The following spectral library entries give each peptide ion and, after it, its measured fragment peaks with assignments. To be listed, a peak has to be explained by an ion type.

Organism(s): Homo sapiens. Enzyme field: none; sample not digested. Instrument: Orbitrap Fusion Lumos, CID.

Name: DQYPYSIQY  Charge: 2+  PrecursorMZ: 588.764
182.081 6 y1+
292.129 9 y2-H2O+
310.139 34 y2+
423.222 36 y3+
510.255 26 y4+
667.270 26 b5+
754.305 40 b6+
770.374 52 y6+
867.386 65 b7+
995.444 100 b8+
Assignment confidence: confident, 99%

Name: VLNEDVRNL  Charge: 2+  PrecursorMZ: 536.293
185.166 15 a2+
213.161 15 b2+
246.145 3 y2+
327.204 7 b3+
402.247 26 y3+
421.213 2 y7-H2O++
430.218 23 y7++
456.247 8 b4+
462.236 3 b8-NH3++
470.749 14 b8++
486.760 6 y8++
501.317 17 y4+
571.274 10 b5+
616.343 29 y5+
653.315 4 b6-NH3+
670.343 9 b6+
745.387 18 y6+
826.446 16 b7+
841.424 3 y7-H2O+
842.407 7 y7-NH3+
859.430 100 y7+
923.458 3 b8-NH3+
940.487 3 b8+
972.513 3 y8+
Assignment confidence: confident, 99%

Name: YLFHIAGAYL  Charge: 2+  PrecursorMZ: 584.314
249.160 3 a2+
277.155 2 b2+
295.166 34 y2+
423.227 3 y4+
437.236 2 b8++
494.263 5 y5+
509.762 7 b9-H2O++
518.769 44 b9++
674.369 7 b5+
745.409 18 b6+
802.430 3 b7+
873.464 100 b8+
891.475 9 y8+
1036.528 26 b9+
Assignment confidence: confident, 99%